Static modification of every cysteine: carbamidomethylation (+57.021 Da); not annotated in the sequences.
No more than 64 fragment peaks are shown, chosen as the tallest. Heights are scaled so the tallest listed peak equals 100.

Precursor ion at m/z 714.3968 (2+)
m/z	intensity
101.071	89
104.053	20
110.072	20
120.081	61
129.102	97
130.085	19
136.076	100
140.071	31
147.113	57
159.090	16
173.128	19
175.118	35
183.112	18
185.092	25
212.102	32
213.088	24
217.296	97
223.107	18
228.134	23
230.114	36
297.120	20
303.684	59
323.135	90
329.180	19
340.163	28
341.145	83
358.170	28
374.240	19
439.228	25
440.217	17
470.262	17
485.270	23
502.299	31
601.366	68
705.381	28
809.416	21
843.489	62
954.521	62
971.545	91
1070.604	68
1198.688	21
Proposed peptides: {"QTQVQELVQNLK": "99%"}
PTMs: none | Formula: C61H106N18O21 | Error: +0.7 ppm | Explained intensity: 63% | Backbone bonds with an ion: 8 of 11 | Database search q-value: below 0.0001 | Source protein: ABC transporter permease (IGS65_006630, A0AAX1K500) | Taxon: Streptococcus mutans | Neutral mass: 1426.779 Da | Order taken from the database: Q1-T2, E6-L7, N10-L11
Ions assigned:
101.071	89	a(1)
104.053	20	?
110.072	20	?
120.081	61	?
129.102	97	y(1)-H2O
130.085	19	y(1)-NH3
136.076	100	?
140.071	31	?
147.113	57	y(1)
159.090	16	?
173.128	19	?
175.118	35	?
183.112	18	?
185.092	25	?
212.102	32	b(2)-H2O
213.088	24	b(2)-NH3
217.296	97	?
223.107	18	?
228.134	23	int. QV
230.114	36	b(2)
297.120	20	?
303.684	59	?
323.135	90	?
329.180	19	int. TQV
340.163	28	b(3)-H2O
341.145	83	b(3)-NH3
358.170	28	b(3)
374.240	19	y(3)
439.228	25	b(4)-H2O
440.217	17	b(4)-NH3
470.262	17	int. VQEL
485.270	23	y(4)-NH3
502.299	31	y(4)
601.366	68	y(5)
705.381	28	precursor-H2O(2+)
809.416	21	b(7)-H2O
843.489	62	y(7)
954.521	62	y(8)-NH3
971.545	91	y(8)
1070.604	68	y(9)
1198.688	21	y(10)

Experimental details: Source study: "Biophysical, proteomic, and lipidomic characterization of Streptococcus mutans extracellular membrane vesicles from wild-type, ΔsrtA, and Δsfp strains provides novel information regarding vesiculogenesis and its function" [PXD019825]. The biological material was derived from Streptococcus mutans serotype C. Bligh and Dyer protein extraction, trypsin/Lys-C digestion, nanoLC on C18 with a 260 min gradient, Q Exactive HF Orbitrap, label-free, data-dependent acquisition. The sample: material: cytoplasmic membrane; medium: Terleckyj defined medium; genotype: wild type. Proteolysis was carried out with trypsin. Which instrument? Q Exactive HF.